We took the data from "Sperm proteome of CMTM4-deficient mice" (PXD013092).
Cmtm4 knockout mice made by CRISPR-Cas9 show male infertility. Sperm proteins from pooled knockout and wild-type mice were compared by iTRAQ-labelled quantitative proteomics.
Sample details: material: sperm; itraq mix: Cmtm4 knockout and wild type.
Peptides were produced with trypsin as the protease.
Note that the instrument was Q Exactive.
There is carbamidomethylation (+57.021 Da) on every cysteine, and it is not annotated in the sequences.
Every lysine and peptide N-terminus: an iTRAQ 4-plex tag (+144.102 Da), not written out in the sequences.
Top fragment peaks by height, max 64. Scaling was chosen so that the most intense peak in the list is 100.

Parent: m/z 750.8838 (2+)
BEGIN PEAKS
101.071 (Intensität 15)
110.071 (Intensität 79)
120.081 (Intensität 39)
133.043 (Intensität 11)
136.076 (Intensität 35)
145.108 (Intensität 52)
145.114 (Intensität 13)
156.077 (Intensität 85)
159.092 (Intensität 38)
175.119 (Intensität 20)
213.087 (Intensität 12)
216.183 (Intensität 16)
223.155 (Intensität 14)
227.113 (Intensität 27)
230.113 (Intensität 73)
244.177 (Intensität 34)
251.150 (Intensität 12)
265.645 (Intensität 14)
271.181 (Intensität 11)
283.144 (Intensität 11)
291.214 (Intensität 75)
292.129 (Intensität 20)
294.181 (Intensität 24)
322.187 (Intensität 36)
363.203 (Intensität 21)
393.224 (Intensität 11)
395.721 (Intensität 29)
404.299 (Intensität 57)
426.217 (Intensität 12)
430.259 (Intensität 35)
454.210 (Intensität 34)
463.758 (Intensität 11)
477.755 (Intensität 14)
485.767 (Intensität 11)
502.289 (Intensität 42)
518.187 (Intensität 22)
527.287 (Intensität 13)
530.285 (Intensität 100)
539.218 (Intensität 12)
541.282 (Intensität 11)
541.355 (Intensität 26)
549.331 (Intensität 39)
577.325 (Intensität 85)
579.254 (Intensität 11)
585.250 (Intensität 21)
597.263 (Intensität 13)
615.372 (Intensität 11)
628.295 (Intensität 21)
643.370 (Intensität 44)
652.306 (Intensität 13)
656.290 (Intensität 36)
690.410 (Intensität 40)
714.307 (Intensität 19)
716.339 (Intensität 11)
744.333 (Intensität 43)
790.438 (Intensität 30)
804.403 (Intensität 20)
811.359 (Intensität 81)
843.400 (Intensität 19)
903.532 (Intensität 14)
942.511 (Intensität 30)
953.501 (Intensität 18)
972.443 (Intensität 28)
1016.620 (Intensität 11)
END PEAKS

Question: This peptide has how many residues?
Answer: It contains 11 residues.

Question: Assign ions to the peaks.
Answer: {"110.071": "imm. H", "120.081": "imm. F", "133.043": "imm. C(cam)", "145.108": "whole tag", "156.077": "y1", "159.092": "imm. W", "216.183": "a1", "227.113": "y2", "244.177": "b1", "294.181": "internal PPV", "430.259": "b2", "454.210": "internal PPVC", "518.187": "y4", "549.331": "a3", "577.325": "b3", "585.250": "internal PPVCM", "656.290": "internal PPVCMA", "690.410": "b4", "714.307": "y6", "811.359": "y7"}

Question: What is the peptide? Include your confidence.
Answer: VWFLPPVCMAH
Estimated confidence: confident